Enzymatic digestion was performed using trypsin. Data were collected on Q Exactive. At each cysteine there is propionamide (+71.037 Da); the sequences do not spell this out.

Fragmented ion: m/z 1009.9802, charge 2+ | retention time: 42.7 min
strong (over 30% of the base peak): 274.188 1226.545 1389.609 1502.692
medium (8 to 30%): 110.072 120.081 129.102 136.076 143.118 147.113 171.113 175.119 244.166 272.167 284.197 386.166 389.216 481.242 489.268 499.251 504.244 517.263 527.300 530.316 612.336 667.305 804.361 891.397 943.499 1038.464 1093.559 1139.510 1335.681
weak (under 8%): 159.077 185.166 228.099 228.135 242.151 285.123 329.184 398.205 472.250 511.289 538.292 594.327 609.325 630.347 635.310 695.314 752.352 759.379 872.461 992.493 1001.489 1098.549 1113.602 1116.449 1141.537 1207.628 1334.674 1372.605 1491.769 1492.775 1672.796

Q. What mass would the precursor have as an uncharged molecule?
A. Using (m/z − 1.00728) × 2, the mass is 2017.946 Da.

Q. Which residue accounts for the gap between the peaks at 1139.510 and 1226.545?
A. The separation is 87.035, consistent with serine (S) at residue mass 87.032.

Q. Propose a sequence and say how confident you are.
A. TSGTGLLYSTFSHYDDVR, almost certain

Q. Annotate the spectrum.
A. {"imm H": 110.072, "imm F": 120.081, "imm Y": 136.076, "internal-GL-CO": 143.118, "internal-GT": 159.077, "internal-GL": 171.113, "y1": 175.119, "b3-H2O": 228.099, "y2": 274.188, "internal-GLL": 284.197, "internal-GTGL": 329.184, "b5-H2O": 386.166, "y3": 389.216, "a6": 489.268, "b6-H2O": 499.251, "y4": 504.244, "b6": 517.263, "b7-H2O": 612.336, "b7": 630.347, "y5": 667.305, "y11++": 695.314, "y6": 804.361, "y7": 891.397, "y8": 1038.464, "y9": 1139.510, "y10": 1226.545, "y11": 1389.609, "y12": 1502.692, "y14": 1672.796}

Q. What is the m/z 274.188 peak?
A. The identity of the m/z 274.188 peak is y2: the last 2 residues (VR), charge 1+.

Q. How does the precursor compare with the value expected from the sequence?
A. The deviation from the calculated m/z of 1009.9763 is +3.8 ppm.

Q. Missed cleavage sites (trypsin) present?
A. Zero.

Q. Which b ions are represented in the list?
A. b6 and b7.